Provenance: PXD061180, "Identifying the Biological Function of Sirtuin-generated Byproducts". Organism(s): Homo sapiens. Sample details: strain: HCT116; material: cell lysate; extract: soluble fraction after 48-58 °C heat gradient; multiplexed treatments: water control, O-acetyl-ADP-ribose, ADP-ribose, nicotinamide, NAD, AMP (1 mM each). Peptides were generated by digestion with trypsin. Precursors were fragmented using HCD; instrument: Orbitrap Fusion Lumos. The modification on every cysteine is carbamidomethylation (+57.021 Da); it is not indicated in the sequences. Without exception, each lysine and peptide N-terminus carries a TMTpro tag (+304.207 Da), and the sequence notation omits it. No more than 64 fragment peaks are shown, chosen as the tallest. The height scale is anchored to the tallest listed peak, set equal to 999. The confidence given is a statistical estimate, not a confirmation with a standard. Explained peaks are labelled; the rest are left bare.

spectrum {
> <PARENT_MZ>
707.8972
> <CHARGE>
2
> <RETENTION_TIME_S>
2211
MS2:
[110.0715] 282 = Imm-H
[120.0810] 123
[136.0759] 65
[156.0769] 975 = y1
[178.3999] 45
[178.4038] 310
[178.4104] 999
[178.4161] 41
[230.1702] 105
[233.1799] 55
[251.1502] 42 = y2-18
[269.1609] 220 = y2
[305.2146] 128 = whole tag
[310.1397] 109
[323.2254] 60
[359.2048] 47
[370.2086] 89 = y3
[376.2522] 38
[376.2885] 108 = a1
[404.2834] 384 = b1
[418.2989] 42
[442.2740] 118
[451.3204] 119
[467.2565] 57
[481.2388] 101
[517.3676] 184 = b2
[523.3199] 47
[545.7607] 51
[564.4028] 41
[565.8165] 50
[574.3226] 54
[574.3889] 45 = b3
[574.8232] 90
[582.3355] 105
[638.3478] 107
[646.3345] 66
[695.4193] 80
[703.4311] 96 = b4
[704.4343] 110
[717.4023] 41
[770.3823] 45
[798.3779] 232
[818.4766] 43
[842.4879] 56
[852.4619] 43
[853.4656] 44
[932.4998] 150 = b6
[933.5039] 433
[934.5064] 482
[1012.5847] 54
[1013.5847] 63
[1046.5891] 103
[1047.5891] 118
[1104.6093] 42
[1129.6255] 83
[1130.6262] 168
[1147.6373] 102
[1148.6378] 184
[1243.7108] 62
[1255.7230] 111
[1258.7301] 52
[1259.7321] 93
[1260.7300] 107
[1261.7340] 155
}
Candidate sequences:
* VIGENDITLH, 99%
Chemical formula: C56[13C]7H104N14[15N]2O20; Monoisotopic mass: 1413.7788 Da; Precursor mass error: +0.7 ppm; Explained intensity: 30%; Bonds covered: 8 of 9; Protein: Myotubularin-related protein 12 (MTMR12, Q9C0I1); Location: 103-112; Neutral mass: 1413.780 Da; Specificity: one end was not made by the enzyme; Order not shown by the fragments: N5-D6